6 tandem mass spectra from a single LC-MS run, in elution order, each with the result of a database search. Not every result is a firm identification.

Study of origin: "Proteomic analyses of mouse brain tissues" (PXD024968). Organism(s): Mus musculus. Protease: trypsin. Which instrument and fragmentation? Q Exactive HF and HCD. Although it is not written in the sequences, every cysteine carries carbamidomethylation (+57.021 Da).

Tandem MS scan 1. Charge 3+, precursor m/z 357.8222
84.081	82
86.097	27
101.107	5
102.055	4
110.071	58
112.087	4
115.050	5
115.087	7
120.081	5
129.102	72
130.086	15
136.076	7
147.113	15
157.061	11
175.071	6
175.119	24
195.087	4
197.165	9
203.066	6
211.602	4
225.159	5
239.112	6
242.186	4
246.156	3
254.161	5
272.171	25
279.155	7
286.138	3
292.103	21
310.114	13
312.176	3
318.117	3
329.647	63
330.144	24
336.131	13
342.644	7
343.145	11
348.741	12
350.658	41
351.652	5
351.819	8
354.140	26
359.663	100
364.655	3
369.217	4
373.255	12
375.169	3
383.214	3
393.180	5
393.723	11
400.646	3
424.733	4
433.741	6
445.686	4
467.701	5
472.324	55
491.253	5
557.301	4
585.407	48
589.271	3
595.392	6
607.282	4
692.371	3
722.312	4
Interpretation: HTDPVPDPR + a calcium ion in place of two protons (+37.947 Da) (site open), probability 90%
What each peak is:
84.081	82 (n/a)
86.097	27 (n/a)
101.107	5 (n/a)
102.055	4 (n/a)
110.071	58 (imm H)
112.087	4 (imm R-NH3)
115.050	5 (n/a)
115.087	7 (n/a)
120.081	5 (n/a)
129.102	72 (n/a)
130.086	15 (n/a)
136.076	7 (n/a)
147.113	15 (n/a)
157.061	11 (n/a)
175.071	6 (n/a)
175.119	24 (y1)
195.087	4 (n/a)
197.165	9 (n/a)
203.066	6 (n/a)
211.602	4 (n/a)
225.159	5 (n/a)
239.112	6 (b2)
242.186	4 (n/a)
246.156	3 (n/a)
254.161	5 (y2-H2O)
272.171	25 (y2)
279.155	7 (n/a)
286.138	3 (n/a)
292.103	21 (n/a)
310.114	13 (n/a)
312.176	3 (n/a)
318.117	3 (n/a)
329.647	63 (n/a)
330.144	24 (n/a)
336.131	13 (b3-H2O)
342.644	7 (n/a)
343.145	11 (n/a)
348.741	12 (n/a)
350.658	41 (y6-H2O 2+)
351.652	5 (n/a)
351.819	8 (precursor-H2O 3+)
354.140	26 (b3)
359.663	100 (y6 2+)
364.655	3 (n/a)
369.217	4 (n/a)
373.255	12 (n/a)
375.169	3 (n/a)
383.214	3 (n/a)
393.180	5 (n/a)
393.723	11 (n/a)
400.646	3 (b7 2+)
424.733	4 (n/a)
433.741	6 (n/a)
445.686	4 (n/a)
467.701	5 (y8 2+)
472.324	55 (n/a)
491.253	5 (n/a)
557.301	4 (n/a)
585.407	48 (n/a)
589.271	3 (n/a)
595.392	6 (n/a)
607.282	4 (n/a)
692.371	3 (n/a)
722.312	4 (n/a)

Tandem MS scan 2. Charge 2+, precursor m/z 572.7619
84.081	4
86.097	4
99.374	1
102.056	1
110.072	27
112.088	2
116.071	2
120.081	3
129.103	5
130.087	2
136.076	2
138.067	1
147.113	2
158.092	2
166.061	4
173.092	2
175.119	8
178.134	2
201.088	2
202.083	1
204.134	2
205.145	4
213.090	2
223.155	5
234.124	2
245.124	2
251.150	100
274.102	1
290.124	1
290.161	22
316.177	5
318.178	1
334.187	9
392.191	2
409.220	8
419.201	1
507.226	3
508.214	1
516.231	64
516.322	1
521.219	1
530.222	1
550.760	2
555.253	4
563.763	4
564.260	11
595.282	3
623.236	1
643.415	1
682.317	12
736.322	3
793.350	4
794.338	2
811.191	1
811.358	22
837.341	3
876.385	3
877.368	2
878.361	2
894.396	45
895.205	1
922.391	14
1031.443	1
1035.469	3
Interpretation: HLASEEESSR, probability 55%
What each peak is:
84.081	4 (n/a)
86.097	4 (imm L/I)
99.374	1 (n/a)
102.056	1 (imm E)
110.072	27 (imm H)
112.088	2 (imm R-NH3)
116.071	2 (n/a)
120.081	3 (n/a)
129.103	5 (n/a)
130.087	2 (n/a)
136.076	2 (n/a)
138.067	1 (n/a)
147.113	2 (n/a)
158.092	2 (y1-NH3)
166.061	4 (n/a)
173.092	2 (n/a)
175.119	8 (y1)
178.134	2 (n/a)
201.088	2 (n/a)
202.083	1 (n/a)
204.134	2 (n/a)
205.145	4 (n/a)
213.090	2 (n/a)
223.155	5 (a2)
234.124	2 (n/a)
245.124	2 (y2-NH3)
251.150	100 (b2)
274.102	1 (n/a)
290.124	1 (n/a)
290.161	22 (n/a)
316.177	5 (n/a)
318.178	1 (n/a)
334.187	9 (n/a)
392.191	2 (n/a)
409.220	8 (b4)
419.201	1 (n/a)
507.226	3 (n/a)
508.214	1 (n/a)
516.231	64 (n/a)
516.322	1 (n/a)
521.219	1 (n/a)
530.222	1 (n/a)
550.760	2 (n/a)
555.253	4 (n/a)
563.763	4 (precursor-H2O 2+)
564.260	11 (n/a)
595.282	3 (n/a)
623.236	1 (n/a)
643.415	1 (n/a)
682.317	12 (n/a)
736.322	3 (n/a)
793.350	4 (n/a)
794.338	2 (n/a)
811.191	1 (n/a)
811.358	22 (n/a)
837.341	3 (n/a)
876.385	3 (n/a)
877.368	2 (n/a)
878.361	2 (n/a)
894.396	45 (n/a)
895.205	1 (n/a)
922.391	14 (n/a)
1031.443	1 (n/a)
1035.469	3 (n/a)

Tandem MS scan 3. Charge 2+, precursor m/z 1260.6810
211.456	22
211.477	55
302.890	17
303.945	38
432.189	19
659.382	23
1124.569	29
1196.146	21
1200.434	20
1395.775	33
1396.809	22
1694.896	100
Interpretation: AVNQAGVGKPSDLAGPVVAETRPGTK at M+1, probability 60%
What each peak is:
211.456	22 (n/a)
211.477	55 (n/a)
302.890	17 (n/a)
303.945	38 (n/a)
432.189	19 (n/a)
659.382	23 (y6)
1124.569	29 (b12)
1196.146	21 (n/a)
1200.434	20 (n/a)
1395.775	33 (y14)
1396.809	22 (n/a)
1694.896	100 (y17)

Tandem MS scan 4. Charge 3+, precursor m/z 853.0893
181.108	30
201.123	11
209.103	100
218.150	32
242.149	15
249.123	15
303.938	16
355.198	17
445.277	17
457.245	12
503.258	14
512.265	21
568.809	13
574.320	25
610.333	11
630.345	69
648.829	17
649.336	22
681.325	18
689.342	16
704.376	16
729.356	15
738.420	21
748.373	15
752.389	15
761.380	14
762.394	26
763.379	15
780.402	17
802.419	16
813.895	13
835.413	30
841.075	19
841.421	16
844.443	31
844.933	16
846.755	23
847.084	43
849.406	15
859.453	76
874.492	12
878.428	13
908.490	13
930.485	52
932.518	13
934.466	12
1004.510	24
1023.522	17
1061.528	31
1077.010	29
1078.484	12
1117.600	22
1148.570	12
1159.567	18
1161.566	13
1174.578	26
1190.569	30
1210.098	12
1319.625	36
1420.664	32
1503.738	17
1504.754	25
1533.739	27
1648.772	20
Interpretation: HATENKVKN[Deamidated]LTEEMAGLDENIAK at M+1, probability 90%
Theoretical neutral mass: 2555.2537 Da | Stretches of unproven order: T3-K6, N20-I21, A22-K23
What each peak is:
181.108	30 (a2)
201.123	11 (y2-NH3)
209.103	100 (b2)
218.150	32 (y2)
242.149	15 (int(AGL))
249.123	15 (n/a)
303.938	16 (n/a)
355.198	17 (n/a)
445.277	17 (y4)
457.245	12 (n/a)
503.258	14 (b9-H2O 2+)
512.265	21 (b9 2+)
568.809	13 (b10 2+)
574.320	25 (y5)
610.333	11 (b11-H2O 2+)
630.345	69 (n/a)
648.829	17 (n/a)
649.336	22 (n/a)
681.325	18 (b6)
689.342	16 (y6)
704.376	16 (n/a)
729.356	15 (n/a)
738.420	21 (n/a)
748.373	15 (b13 2+)
752.389	15 (n/a)
761.380	14 (n/a)
762.394	26 (b7-H2O)
763.379	15 (b7-NH3)
780.402	17 (b7)
802.419	16 (y7)
813.895	13 (b14 2+)
835.413	30 (n/a)
841.075	19 (n/a)
841.421	16 (n/a)
844.443	31 (n/a)
844.933	16 (n/a)
846.755	23 (precursor-H2O 3+)
847.084	43 (precursor-NH3 3+)
849.406	15 (b15 2+)
859.453	76 (y8)
874.492	12 (n/a)
878.428	13 (n/a)
908.490	13 (b8)
930.485	52 (y9)
932.518	13 (n/a)
934.466	12 (b17 2+)
1004.510	24 (n/a)
1023.522	17 (b9)
1061.528	31 (y10)
1077.010	29 (n/a)
1078.484	12 (n/a)
1117.600	22 (n/a)
1148.570	12 (n/a)
1159.567	18 (n/a)
1161.566	13 (b21-NH3 2+)
1174.578	26 (y21 2+)
1190.569	30 (y11)
1210.098	12 (y22 2+)
1319.625	36 (y12)
1420.664	32 (y13)
1503.738	17 (n/a)
1504.754	25 (n/a)
1533.739	27 (y14)
1648.772	20 (y15)

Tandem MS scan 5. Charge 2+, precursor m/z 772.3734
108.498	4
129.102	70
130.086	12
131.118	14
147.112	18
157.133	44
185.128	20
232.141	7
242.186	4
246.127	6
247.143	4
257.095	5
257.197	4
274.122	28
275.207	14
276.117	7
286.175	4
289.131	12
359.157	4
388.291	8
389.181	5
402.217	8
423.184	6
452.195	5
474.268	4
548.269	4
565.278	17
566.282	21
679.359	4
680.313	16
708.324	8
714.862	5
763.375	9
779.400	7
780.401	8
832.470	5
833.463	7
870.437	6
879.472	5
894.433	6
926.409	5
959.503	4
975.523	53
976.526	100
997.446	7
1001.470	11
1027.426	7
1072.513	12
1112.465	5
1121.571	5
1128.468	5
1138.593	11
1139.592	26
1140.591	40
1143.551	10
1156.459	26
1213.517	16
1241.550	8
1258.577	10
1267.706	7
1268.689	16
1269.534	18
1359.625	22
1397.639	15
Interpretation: AITDAAMMAEELKK + a sodium ion in place of a proton (+21.982 Da) (site open), probability 90%
What each peak is:
108.498	4 (n/a)
129.102	70 (y1-H2O)
130.086	12 (y1-NH3)
131.118	14 (n/a)
147.112	18 (y1)
157.133	44 (a2)
185.128	20 (b2)
232.141	7 (n/a)
242.186	4 (n/a)
246.127	6 (n/a)
247.143	4 (n/a)
257.095	5 (n/a)
257.197	4 (y2-H2O)
274.122	28 (int(AAM))
275.207	14 (y2)
276.117	7 (n/a)
286.175	4 (b3)
289.131	12 (n/a)
359.157	4 (int(TDAA))
388.291	8 (y3)
389.181	5 (n/a)
402.217	8 (n/a)
423.184	6 (n/a)
452.195	5 (n/a)
474.268	4 (n/a)
548.269	4 (n/a)
565.278	17 (n/a)
566.282	21 (n/a)
679.359	4 (n/a)
680.313	16 (y12 2+)
708.324	8 (n/a)
714.862	5 (n/a)
763.375	9 (precursor-H2O 2+)
779.400	7 (n/a)
780.401	8 (n/a)
832.470	5 (n/a)
833.463	7 (n/a)
870.437	6 (y7)
879.472	5 (n/a)
894.433	6 (n/a)
926.409	5 (n/a)
959.503	4 (n/a)
975.523	53 (n/a)
976.526	100 (n/a)
997.446	7 (n/a)
1001.470	11 (y8)
1027.426	7 (b10)
1072.513	12 (y9)
1112.465	5 (n/a)
1121.571	5 (n/a)
1128.468	5 (a11)
1138.593	11 (n/a)
1139.592	26 (n/a)
1140.591	40 (n/a)
1143.551	10 (y10)
1156.459	26 (b11)
1213.517	16 (n/a)
1241.550	8 (y11-NH3)
1258.577	10 (y11)
1267.706	7 (n/a)
1268.689	16 (n/a)
1269.534	18 (b12)
1359.625	22 (y12)
1397.639	15 (b13)

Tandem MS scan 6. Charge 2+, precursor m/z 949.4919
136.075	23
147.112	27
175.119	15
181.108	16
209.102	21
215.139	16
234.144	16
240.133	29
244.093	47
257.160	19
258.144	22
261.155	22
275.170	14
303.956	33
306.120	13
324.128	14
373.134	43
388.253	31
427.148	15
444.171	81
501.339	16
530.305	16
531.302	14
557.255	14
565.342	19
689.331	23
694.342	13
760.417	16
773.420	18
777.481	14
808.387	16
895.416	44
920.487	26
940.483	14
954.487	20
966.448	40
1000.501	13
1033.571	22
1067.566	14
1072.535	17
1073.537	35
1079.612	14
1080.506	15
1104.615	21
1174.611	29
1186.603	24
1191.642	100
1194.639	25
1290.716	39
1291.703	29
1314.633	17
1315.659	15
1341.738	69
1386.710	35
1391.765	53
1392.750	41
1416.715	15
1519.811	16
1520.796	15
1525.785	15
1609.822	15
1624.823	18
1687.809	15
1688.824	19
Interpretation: no reliable match